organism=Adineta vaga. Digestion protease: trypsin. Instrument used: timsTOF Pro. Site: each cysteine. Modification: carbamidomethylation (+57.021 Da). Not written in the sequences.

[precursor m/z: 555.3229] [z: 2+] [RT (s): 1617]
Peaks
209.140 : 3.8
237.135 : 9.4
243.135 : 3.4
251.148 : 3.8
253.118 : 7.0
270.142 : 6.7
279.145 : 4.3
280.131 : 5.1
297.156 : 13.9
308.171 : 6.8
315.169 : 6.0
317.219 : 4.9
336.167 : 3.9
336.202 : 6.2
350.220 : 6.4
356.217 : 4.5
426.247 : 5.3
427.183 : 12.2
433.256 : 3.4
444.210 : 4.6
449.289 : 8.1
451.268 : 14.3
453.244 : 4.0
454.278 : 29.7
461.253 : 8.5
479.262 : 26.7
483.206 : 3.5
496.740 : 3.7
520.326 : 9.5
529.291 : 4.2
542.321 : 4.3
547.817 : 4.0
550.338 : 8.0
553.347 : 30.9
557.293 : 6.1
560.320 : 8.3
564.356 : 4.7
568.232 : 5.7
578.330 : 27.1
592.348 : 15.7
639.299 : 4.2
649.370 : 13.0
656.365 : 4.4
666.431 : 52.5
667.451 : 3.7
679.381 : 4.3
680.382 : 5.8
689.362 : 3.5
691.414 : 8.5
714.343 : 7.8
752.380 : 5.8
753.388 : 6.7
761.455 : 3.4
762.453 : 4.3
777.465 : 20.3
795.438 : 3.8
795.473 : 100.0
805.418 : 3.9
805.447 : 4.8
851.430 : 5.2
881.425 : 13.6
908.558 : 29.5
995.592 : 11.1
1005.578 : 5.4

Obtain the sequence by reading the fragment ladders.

With m/z 555.3229 and charge 2+, the precursor has a neutral mass of 1108.631 Da.

y ions: C-terminus first, starting mass water plus a proton (19.018):
y? 317.219: +298.201 = an unread stretch
y? 454.278: +137.059 = H
y? 553.347: +99.069 = V
y? 666.431: +113.084 = L/I
y? 795.473: +129.042 = E
y? 908.558: +113.085 = L/I
y? 995.592: +87.034 = S
MH+ exceeds the last y ion by 114.05, corresponding to N

Starting from a proton (1.007), the b series reads from the N-terminus:
b? 315.169: +314.162 = perhaps K + W (order unknown)
b? 444.210: +129.041 = E
b? 557.293: +113.083 = L/I
b? 656.365: +99.072 = V

These steps get as far as NSLELVH{298.201}, leaving the gaps open. Each L may be isoleucine.

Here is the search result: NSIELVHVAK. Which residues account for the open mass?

VAK weighs 298.200, for the gap of 298.201.
The whole peptide comes to 1108.624 Da, against 1108.631 measured.

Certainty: very high
Interpreted peaks: y3 317.219, y4 454.278, y5 553.347, y6 666.431, y7 795.473, y8 908.558, y9 995.592, b3 315.169, b4 444.210, b5 557.293, b6 656.365, y7-H2O 777.465, b3-H2O 297.156, b4-NH3 427.183, internal VH-CO 209.140, internal VH 237.135, internal IE 243.135, internal HVA 308.171, internal VHV 336.202, internal LVH 350.220, internal IEL 356.217, internal LVHV 449.289, internal ELVH 479.262